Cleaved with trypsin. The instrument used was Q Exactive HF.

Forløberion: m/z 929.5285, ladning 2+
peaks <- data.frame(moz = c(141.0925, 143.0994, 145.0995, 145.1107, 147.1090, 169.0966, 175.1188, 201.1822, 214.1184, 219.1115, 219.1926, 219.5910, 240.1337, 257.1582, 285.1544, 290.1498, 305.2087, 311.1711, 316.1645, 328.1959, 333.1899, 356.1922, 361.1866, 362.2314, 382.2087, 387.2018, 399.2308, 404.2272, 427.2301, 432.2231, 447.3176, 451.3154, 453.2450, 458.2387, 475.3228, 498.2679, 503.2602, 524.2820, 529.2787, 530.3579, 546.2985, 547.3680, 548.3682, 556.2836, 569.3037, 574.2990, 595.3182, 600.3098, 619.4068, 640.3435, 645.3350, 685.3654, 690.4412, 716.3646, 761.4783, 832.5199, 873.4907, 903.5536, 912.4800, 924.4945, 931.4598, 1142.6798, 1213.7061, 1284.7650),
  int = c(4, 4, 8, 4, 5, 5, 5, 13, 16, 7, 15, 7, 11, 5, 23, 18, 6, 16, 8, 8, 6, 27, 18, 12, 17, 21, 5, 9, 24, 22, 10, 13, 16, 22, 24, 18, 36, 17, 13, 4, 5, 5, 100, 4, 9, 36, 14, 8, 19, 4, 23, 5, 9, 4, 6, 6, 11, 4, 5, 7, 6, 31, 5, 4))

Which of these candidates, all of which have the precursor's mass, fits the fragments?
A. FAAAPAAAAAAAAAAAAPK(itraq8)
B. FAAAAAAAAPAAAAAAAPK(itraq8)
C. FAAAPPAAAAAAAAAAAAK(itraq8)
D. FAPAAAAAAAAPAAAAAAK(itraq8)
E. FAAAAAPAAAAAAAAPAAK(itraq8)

B = FAAAAAAAAPAAAAAAAPK(itraq8). The b and y ion matches total 13 for A, 18 for B, 5 for C, 7 for D and 11 for E.

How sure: firm, 99%
Peak labels:
- y(1), 451.3154
- y(2), 548.3682
- y(3), 619.4068
- y(4), 690.4412
- y(5), 761.4783
- y(6), 832.5199
- y(7), 903.5536
- y(10), 1142.6798
- y(11), 1213.7061
- y(12), 1284.7650
- b(2), 219.1115
- b(3), 290.1498
- b(4), 361.1866
- b(5), 432.2231
- b(6), 503.2602
- b(7), 574.2990
- b(8), 645.3350
- b(9), 716.3646
- y(2)-18, 530.3579
- b(7)-18, 556.2836
- a(4), 333.1899
- a(5), 404.2272
- a(7), 546.2985
- int. AP, 169.0966
- int. AAA, 214.1184
- int. AAP, 240.1337
- int. AAAA, 285.1544
- int. AAAP, 311.1711
- int. PAAAA, 382.2087
- int. PAAAAA, 453.2450